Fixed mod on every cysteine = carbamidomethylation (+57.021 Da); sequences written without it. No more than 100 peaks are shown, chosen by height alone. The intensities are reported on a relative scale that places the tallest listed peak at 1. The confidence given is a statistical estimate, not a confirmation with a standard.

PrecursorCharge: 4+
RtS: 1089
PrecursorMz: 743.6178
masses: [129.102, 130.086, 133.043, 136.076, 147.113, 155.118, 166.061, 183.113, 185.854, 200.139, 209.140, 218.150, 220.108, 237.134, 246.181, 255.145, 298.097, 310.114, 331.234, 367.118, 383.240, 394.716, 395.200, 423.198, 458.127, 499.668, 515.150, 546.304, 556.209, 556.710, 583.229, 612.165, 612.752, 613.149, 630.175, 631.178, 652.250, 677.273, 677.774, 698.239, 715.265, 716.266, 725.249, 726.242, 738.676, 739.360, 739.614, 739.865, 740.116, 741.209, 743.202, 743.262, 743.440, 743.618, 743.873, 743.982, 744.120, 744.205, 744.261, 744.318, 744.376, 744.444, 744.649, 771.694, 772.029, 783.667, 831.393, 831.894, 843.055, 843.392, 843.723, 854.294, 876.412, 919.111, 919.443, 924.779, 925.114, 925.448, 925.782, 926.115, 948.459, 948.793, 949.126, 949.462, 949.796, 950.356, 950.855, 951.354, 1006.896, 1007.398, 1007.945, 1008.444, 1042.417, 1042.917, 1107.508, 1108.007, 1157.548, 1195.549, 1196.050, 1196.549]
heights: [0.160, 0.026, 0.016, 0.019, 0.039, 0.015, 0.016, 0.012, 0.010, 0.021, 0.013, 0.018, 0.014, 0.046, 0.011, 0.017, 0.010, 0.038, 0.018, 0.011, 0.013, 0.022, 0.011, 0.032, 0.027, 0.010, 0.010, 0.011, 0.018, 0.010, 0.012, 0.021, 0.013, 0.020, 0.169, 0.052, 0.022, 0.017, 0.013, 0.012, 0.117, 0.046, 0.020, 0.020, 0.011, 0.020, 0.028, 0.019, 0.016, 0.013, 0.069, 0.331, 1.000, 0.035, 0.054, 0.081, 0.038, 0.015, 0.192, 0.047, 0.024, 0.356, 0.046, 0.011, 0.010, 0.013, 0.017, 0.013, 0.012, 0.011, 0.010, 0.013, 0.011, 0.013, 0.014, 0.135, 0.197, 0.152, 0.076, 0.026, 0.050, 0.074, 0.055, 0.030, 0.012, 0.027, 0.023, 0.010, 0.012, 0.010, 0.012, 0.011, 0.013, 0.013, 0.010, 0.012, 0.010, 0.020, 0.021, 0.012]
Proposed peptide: KAPSRDEPCSSTSRPALEEDVIYHVK (90%)
Modified residues: only the fixed ones
Chemical formula: C126H203N37O44S
Error: -2.8 ppm
Matched intensity: 28%
Backbone bonds with an ion: 8 of 25
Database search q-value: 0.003
Observed mass: 2970.442 Da
Order not shown by the fragments: P3-D20
Annotation:
y1-H2O: 129.102
y1-NH3: 130.086
C(cam) immonium: 133.043
Y immonium: 136.076
y1: 147.113
b2-NH3: 183.113
b2: 200.139
y2: 246.181
y3: 383.240
y4: 546.304
b20 3+: 738.676
precursor-NH3 4+: 739.360
precursor-NH3 4+ M+1: 739.614
precursor-NH3 4+ M+2: 739.865
precursor-NH3 4+ M+3: 740.116
precursor 4+: 743.618
precursor 4+ M+1: 743.873
precursor 4+ M+2: 744.120
b21 3+: 771.694
b21 3+ M+1: 772.029
y24 3+: 924.779
y24 3+ M+1: 925.114
y24 3+ M+2: 925.448
y24 3+ M+3: 925.782
y25 3+: 948.459
y25 3+ M+1: 948.793
y25 3+ M+2: 949.126
y25 3+ M+3: 949.462
b20 2+: 1107.508
b20 2+ M+1: 1108.007

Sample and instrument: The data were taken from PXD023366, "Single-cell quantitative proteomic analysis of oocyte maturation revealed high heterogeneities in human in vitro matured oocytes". The sample is from Homo sapiens. The sample: material: oocyte (single cell); time: metaphase II; treatment: in vivo maturation. Cleavage enzyme: trypsin. Acquisition: HCD on Q Exactive HF.